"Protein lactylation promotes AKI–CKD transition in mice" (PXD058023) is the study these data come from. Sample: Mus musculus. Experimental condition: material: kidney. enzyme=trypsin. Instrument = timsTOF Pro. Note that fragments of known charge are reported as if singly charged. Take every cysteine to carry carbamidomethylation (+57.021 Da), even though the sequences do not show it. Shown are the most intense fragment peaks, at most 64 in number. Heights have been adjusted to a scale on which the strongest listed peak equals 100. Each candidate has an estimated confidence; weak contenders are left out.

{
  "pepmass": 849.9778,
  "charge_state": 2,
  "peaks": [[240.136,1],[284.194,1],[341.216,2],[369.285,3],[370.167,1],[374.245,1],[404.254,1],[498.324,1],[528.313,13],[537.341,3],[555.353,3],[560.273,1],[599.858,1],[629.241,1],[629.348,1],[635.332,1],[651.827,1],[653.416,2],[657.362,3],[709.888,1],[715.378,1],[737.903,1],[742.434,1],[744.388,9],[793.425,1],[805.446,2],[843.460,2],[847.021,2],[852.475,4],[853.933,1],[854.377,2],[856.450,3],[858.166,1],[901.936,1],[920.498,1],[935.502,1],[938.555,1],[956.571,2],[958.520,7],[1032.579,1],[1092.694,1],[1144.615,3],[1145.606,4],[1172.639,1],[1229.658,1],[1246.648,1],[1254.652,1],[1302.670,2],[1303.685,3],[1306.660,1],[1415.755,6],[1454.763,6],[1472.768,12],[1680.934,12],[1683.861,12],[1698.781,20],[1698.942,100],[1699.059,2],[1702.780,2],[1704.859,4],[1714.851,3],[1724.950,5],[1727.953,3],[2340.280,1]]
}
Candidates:
  LIGLGTWK(+86.04)SEPGQVK: strong
Modified residues: hydroxyisobutyrylation on K8 | Elemental formula: C78H127N19O23 | Explained intensity: 58% | Bonds covered: 10 of 14 | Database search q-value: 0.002 | Peptide ends: one end was not made by the enzyme
Identified fragments: 1698.942 p, 528.313 y5, 1472.768 y13, 744.388 y7, 958.520 y8, 1415.755 y12, 1454.763 y13-H2O, 555.353 b6, 1144.615 y9, 657.362 y6, 537.341 b6-H2O, 341.216 internal IGLG, 1302.670 y11, 374.245 y3, 651.827 y11^2, 284.194 b3, 793.425 y14^2